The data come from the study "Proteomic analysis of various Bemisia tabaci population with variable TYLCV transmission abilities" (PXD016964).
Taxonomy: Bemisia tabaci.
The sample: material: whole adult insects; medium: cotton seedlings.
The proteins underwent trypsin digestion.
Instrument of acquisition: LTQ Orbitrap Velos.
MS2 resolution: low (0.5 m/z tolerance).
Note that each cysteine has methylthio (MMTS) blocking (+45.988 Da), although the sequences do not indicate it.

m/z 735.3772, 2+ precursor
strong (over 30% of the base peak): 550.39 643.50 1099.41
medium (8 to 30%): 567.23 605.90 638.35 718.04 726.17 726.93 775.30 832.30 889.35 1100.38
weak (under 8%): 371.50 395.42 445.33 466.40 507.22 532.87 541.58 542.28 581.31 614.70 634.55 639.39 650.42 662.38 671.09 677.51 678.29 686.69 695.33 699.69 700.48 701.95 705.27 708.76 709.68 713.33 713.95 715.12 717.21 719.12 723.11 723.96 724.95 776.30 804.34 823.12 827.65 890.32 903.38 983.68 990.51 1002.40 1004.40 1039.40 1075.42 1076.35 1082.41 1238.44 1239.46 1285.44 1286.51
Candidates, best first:
#1 AIGEPINHATAYGR, 99%
Modifications: none | Elemental formula: C64H100N20O20 | Monoisotopic mass: 1468.7423 Da | Precursor error: -1.7 ppm | Explained intensity: 66% | From protein: VOC domain-containing protein (BEMITA_LOCUS9311, A0A9P0AH41) | Position in protein: 186-199 | Organism: Bemisia tabaci
Fragment matches: y10²⁺ at 550.39, y5 at 567.23, b6 at 581.31, y11-H2O²⁺ at 605.90, y6 at 638.35, y6 iso1 at 639.39, y12²⁺ at 643.50, b7-NH3 at 678.29, b7 at 695.33, p-H2O²⁺ at 726.17, y7 at 775.30, y7 iso1 at 776.30, b8 at 832.30, y8 at 889.35, y8 iso1 at 890.32, b9 at 903.38, y9 at 1002.40, b10 at 1004.40, b11 at 1075.42, y10-NH3 at 1082.41, y10 at 1099.41, y10 iso1 at 1100.38, b12 at 1238.44, b12 iso1 at 1239.46, y12 at 1285.44, y12 iso1 at 1286.51